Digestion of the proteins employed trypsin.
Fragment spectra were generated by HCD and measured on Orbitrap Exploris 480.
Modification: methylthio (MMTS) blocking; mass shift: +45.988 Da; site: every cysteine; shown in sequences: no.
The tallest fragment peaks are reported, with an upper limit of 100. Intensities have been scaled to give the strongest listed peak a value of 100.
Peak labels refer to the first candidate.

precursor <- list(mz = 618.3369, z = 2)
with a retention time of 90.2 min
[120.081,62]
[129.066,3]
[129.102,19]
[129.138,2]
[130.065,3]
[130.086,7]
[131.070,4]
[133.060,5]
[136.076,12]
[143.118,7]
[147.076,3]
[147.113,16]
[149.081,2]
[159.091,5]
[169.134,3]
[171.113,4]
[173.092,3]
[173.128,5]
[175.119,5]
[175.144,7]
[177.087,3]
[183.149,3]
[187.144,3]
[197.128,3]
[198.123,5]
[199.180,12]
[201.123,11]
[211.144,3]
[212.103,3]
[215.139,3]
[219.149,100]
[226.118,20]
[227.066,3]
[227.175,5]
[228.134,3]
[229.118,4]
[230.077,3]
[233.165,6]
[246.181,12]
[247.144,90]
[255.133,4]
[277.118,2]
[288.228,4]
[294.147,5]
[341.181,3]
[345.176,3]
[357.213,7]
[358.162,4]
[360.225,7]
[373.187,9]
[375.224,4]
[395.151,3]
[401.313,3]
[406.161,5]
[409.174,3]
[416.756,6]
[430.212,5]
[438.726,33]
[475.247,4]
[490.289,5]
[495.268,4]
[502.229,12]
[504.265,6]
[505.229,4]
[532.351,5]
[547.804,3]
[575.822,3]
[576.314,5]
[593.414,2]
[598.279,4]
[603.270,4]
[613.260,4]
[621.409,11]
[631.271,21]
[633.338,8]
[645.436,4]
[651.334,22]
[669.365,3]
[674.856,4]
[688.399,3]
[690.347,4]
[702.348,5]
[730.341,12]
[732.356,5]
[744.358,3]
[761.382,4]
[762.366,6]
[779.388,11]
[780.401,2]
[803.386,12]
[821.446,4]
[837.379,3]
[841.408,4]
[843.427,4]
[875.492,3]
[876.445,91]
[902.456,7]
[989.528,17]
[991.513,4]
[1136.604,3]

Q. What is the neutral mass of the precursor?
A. Take the m/z, subtract 1.00728, multiply what remains by 2, and you get 1234.659 Da.

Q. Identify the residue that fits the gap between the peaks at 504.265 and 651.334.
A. Observed 147.069, residue mass 147.068, matched to phenylalanine (F).

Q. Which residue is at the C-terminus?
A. Lysine, written K.

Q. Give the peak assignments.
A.
m/z 219.15: a(2)
m/z 876.45: y(7)
m/z 247.14: b(2)
m/z 120.08: immonium F
m/z 438.73: y(7)^2+
m/z 651.33: y(5)
m/z 631.27: PQFEE internal
m/z 226.12: PQ internal
m/z 129.10: y(1)-H2O
m/z 989.53: y(8)
m/z 147.11: y(1)
m/z 246.18: y(2)
m/z 502.23: PQFE internal
m/z 730.34: PQFEEV internal
m/z 779.39: y(6)
m/z 201.12: EV-CO internal
m/z 373.19: PQF internal
m/z 130.09: y(1)-NH3
m/z 360.23: b(3)
m/z 357.21: y(3)-H2O
m/z 762.37: y(6)-NH3
m/z 504.27: y(4)
m/z 430.21: y(7)-NH3^2+
m/z 406.16: FEE internal
m/z 198.12: PQ-CO internal
m/z 229.12: EV internal
m/z 375.22: y(3)
m/z 761.38: y(6)-H2O
m/z 495.27: y(8)^2+
m/z 505.23: FEEV internal
m/z 358.16: EEV internal
m/z 211.14: LP internal
m/z 1136.60: y(9)
m/z 183.15: LP-CO internal
m/z 277.12: FE internal

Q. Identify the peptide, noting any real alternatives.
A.
1. VFLPQFEEVK (99%)